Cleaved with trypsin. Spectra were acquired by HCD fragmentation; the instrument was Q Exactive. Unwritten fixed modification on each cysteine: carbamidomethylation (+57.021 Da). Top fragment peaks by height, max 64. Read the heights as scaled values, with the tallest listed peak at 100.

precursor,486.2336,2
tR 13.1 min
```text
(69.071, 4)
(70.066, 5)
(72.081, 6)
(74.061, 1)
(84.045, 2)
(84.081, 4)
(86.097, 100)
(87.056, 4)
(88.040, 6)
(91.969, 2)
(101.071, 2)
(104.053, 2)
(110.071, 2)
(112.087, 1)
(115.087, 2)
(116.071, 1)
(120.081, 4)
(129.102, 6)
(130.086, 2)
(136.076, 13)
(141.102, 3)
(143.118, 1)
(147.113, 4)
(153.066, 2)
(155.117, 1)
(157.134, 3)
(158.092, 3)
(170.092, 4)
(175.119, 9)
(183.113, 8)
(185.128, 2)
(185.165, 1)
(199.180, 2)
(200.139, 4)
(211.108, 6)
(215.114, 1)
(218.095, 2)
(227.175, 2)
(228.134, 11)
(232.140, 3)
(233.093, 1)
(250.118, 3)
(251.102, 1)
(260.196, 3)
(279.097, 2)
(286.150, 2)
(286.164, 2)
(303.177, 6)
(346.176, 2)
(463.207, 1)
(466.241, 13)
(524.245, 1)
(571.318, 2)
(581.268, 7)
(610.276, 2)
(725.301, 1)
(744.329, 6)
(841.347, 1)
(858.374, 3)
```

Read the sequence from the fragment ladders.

The precursor's neutral mass is 970.453 Da, given m/z 486.2336 and charge 2+.

y series, C-terminal residue first, counted from water plus a proton (19.018):
y1 175.119: +156.101 = R
y2 232.140: +57.021 = G
y3 303.177: +71.037 = A
y4 466.241: +163.064 = Y
y5 581.268: +115.027 = D
y6 744.329: +163.061 = Y
y7 858.374: +114.045 = N
Gap between the last y ion and the whole peptide (MH+): 113.09 = L/I

The peptide that matches is INYDYAGR, with a calculated mass of 970.451 Da. The ladders do not distinguish L from I.

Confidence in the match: very strong, 99%
Explained peaks: immonium L/I 86.10 | immonium N 87.06 | immonium D 88.04 | immonium R-NH3 112.09 | immonium Y 136.08 | y1-NH3 158.09 | y1 175.12 | a2 200.14 | b2-NH3 211.11 | y2-NH3 215.11 | b2 228.13 | y2 232.14 | int YD-CO 251.10 | int YD 279.10 | y3-NH3 286.15 | y3 303.18 | y4 466.24 | y5 581.27 | y6 744.33 | y7-NH3 841.35 | y7 858.37